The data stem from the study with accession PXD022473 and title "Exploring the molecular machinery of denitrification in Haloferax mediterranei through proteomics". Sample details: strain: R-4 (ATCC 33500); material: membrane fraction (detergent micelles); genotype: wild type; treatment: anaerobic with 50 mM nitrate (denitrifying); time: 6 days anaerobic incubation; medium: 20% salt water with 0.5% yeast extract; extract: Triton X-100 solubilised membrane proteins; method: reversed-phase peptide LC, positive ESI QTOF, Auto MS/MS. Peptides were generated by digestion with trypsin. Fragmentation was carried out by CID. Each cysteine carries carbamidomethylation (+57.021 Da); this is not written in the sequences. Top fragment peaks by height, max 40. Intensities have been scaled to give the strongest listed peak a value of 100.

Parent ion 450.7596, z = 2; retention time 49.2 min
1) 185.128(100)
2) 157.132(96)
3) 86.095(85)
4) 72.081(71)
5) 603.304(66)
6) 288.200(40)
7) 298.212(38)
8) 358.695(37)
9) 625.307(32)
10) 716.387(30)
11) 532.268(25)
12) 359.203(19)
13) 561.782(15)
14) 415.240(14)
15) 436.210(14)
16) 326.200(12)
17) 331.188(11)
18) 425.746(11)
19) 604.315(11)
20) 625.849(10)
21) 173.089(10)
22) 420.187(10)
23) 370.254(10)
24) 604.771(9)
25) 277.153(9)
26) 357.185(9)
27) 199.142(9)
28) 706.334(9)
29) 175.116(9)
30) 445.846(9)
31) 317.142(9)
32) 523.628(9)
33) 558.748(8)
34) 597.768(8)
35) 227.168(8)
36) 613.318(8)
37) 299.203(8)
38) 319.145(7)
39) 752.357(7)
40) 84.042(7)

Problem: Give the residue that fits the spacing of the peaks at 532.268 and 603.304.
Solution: Subtraction gives 71.036, which matches the residue mass of alanine (A) (71.037).

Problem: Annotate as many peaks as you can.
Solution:
mz,ion
175.116,y(1)
288.200,y(2)
532.268,y(4)
603.304,y(5)
716.387,y(6)
358.695,y(6)^2
415.240,y(7)^2
185.128,b(2)
298.212,b(3)
613.318,b(6)
157.132,a(2)
86.095,L/I immonium

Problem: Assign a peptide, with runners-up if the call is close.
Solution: {"ALLAEDLR": "99%"}

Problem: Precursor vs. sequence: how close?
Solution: Taking 450.7611 as the calculated m/z, the error equals -3.3 ppm.

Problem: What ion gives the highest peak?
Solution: m/z 185.128 is labelled b(2), which refers to the first 2 residues (AL), charge 1+.

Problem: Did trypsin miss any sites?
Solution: No, none.